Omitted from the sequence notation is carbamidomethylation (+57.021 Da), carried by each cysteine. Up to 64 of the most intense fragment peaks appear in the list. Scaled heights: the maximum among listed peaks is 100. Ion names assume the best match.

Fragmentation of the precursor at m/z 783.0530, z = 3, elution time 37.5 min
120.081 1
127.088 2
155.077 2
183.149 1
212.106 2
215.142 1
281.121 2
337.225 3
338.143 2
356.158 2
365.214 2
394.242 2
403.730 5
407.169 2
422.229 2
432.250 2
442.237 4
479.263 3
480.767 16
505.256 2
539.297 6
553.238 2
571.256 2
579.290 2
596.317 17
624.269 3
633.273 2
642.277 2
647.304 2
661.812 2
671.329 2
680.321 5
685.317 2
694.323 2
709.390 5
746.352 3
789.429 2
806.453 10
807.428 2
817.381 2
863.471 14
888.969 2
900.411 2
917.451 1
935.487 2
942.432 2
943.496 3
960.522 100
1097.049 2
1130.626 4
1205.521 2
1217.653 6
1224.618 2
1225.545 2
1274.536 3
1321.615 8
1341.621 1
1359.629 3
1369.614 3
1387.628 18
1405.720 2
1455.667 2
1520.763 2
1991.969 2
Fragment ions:
y4	442.237
y5	539.297
y6	596.317
y7	709.390
y8	806.453
y8++	403.730
y9	863.471
y10	960.522
y10++	480.767
y12	1130.626
y13	1217.653
y15	1405.720
y16	1520.763
y19++	888.969
y22	1991.969
y25++	1097.049
b3	212.106
b5	356.158
b8	571.256
b9	642.277
b12	942.432
b16	1274.536
b17	1387.628
b17++	694.323
y6-NH3	579.290
y8-NH3	789.429
y10-NH3	943.496
b5-H2O	338.143
b8-H2O	553.238
b9-H2O	624.269
b17-H2O	1369.614
b17-H2O++	685.317
a2	127.088
a17	1359.629
Putative IDs:
* GPGGSSGAAGKDGMSGLPGPIGPP(ox)GPR: 0.90
* GPGGSSGAAGKDGMSGLPGPIGPPGP(ox)R: 0.05
Modified residues: oxidation on P24
Chemical formula: C98H159N31O34S
Mass error: -0.6 ppm
Intensity explained: 80%

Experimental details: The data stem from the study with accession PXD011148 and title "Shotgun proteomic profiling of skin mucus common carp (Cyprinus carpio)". The sample analysed here came from Cyprinus carpio. Sample conditions: material: skin mucus; treatment: non-exposed control; group: non-exposed control. The sample was digested using trypsin. MS/MS acquired on TripleTOF 5600.